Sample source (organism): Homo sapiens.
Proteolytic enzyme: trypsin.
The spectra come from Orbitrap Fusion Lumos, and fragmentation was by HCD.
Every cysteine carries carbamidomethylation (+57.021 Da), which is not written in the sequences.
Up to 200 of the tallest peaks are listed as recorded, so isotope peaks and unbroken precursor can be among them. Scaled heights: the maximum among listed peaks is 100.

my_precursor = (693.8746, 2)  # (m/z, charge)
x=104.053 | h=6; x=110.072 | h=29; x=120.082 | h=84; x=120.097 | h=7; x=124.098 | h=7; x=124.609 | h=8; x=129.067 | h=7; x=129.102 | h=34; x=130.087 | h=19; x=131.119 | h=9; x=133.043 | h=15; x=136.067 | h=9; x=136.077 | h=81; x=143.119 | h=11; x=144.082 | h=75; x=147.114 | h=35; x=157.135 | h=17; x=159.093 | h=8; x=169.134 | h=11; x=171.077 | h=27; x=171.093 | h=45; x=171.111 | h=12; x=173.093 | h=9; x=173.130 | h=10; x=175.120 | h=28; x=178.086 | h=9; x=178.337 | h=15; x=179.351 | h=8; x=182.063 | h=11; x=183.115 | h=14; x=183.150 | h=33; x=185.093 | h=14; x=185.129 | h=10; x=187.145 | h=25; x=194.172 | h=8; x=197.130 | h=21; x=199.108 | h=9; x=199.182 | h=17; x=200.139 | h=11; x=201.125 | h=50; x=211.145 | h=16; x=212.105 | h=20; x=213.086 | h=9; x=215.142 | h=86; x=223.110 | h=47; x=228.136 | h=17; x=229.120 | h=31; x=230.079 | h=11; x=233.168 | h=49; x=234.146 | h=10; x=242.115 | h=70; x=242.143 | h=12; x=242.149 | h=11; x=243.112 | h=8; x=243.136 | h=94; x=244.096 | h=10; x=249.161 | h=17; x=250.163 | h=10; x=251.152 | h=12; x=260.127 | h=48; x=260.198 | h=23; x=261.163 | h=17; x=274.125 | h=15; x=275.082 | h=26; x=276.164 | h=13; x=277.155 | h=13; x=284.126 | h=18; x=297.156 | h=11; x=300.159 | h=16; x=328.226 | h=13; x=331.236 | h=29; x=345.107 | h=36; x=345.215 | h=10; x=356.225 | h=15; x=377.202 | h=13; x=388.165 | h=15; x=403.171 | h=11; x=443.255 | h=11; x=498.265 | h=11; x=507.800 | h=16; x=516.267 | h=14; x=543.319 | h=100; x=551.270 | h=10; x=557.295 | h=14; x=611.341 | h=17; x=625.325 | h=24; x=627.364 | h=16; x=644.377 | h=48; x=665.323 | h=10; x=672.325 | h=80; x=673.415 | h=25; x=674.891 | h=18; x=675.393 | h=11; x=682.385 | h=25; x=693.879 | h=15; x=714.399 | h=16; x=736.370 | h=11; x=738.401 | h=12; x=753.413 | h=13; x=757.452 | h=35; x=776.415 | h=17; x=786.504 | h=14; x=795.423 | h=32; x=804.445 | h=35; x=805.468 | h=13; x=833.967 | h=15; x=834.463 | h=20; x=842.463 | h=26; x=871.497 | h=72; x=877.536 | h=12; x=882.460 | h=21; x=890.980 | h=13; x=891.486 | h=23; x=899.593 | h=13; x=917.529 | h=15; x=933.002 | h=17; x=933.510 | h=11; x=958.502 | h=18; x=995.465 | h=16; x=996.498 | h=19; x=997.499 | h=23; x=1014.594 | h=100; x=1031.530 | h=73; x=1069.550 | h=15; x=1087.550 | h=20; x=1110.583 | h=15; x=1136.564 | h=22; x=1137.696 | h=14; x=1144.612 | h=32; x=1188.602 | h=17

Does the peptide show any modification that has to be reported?
No modifications to list.

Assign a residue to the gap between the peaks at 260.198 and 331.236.
The match is alanine (A): gap 71.038, residue mass 71.037.

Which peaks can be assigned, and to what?
147.114 is y1, 260.198 is y2, 331.236 is y3, 543.319 is y5, 757.452 is y7, 871.497 is y8, 1031.530 is y9, 516.267 is y9++, 1144.612 is y10, 243.136 is b2, 356.225 is b3, 129.102 is y1-H2O, 130.087 is y1-NH3, 215.142 is a2, 328.226 is a3, 693.879 is p++, 284.126 is internal PDA, 300.159 is internal DAL, 388.165 is internal ICN, 133.043 is imm. C(cam)

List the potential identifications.
LEICNLTPDALK 99%